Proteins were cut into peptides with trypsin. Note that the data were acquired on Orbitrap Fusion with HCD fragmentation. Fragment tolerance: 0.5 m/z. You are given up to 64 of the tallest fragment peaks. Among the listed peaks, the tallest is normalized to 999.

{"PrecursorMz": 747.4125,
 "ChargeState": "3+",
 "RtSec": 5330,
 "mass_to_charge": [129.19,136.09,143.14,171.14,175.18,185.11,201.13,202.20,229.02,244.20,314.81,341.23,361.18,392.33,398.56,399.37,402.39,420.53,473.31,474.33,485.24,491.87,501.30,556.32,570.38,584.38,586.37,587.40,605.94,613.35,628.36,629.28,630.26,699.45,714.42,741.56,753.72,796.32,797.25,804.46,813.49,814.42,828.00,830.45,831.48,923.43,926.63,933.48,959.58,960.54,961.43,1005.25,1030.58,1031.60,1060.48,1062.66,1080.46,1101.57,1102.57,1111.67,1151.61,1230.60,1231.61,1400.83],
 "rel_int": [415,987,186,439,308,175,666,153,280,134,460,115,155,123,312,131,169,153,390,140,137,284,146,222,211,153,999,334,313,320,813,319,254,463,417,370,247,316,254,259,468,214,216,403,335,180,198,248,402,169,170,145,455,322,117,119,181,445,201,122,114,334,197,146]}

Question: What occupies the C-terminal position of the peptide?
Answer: Arginine, written R.

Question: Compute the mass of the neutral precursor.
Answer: First m/z − 1.00728, then × 3: 2239.216 Da.

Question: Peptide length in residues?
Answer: Its length is 21 residues.

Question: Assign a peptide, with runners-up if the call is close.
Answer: RGVNADKVGIEAAEMLLANLR
How sure: 99%
Alternative assignments: nothing close

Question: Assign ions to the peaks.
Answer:
* 175.18 = y1
* 402.39 = y3
* 473.31 = y4
* 586.37 = y5
* 699.45 = y6
* 830.45 = y7
* 959.58 = y8
* 1030.58 = y9
* 1101.57 = y10
* 1230.60 = y11
* 1400.83 = y13
* 613.35 = b6
* 570.38 = b11²⁺
* 605.94 = b12²⁺
* 828.00 = b16²⁺
* 813.49 = y7-NH3
* 1005.25 = y19-H2O²⁺
* 129.19 = a1
* 474.33 = y4 M+1
* 587.40 = y5 M+1
* 960.54 = y8 M+1
* 1031.60 = y9 M+1
* 1102.57 = y10 M+1
* 1231.61 = y11 M+1

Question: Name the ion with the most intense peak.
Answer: The annotation at m/z 586.37 is y5, which stands for the last 5 residues (LANLR), charge 1+.

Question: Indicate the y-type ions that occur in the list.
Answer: y1, y3, y4, y5, y6, y7, y8, y9, y10, y11 and y13.